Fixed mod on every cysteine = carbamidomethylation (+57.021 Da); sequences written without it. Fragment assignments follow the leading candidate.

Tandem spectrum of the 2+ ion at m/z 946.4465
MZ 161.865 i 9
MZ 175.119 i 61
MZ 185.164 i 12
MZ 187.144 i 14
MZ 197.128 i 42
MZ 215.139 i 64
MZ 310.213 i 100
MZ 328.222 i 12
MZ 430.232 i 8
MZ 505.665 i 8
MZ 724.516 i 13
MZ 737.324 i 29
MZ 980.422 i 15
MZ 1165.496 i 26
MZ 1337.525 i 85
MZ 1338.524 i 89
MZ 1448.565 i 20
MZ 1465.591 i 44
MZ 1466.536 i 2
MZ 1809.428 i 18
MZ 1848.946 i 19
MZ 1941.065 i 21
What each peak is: b3-H2O (310.21), y12+i (1338.52), y12 (1337.53), b2 (215.14), y1 (175.12), y13 (1465.59), b2-H2O (197.13), y6 (737.32), y10 (1165.50), y13-NH3 (1448.57), y8 (980.42), a2 (187.14), b3 (328.22)
Best match: LTIVQGDGQNESSCLDR
Certainty: confident, 99%
Mods: only the fixed ones
Elemental formula: C75H126N24O31S
Theoretical neutral mass: 1890.8742 Da
Cleavages seen: 8 of 16
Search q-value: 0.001
Source protein: Glucose/galactose-binding lipoprotein (HMPREF9195_01199, A0AA87NS62)
Neutral mass: 1890.878 Da
Termini: one end was not made by the enzyme
Residues whose order the peaks leave open: L1-T2, G6-D7, G8-Q9, N10-E11, S12-D16

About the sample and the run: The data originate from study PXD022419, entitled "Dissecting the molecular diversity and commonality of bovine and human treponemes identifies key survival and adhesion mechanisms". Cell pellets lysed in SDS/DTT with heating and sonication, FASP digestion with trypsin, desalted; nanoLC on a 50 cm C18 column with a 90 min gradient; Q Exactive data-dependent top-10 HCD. The enzyme used for digestion was trypsin. MS/MS acquired on Q Exactive.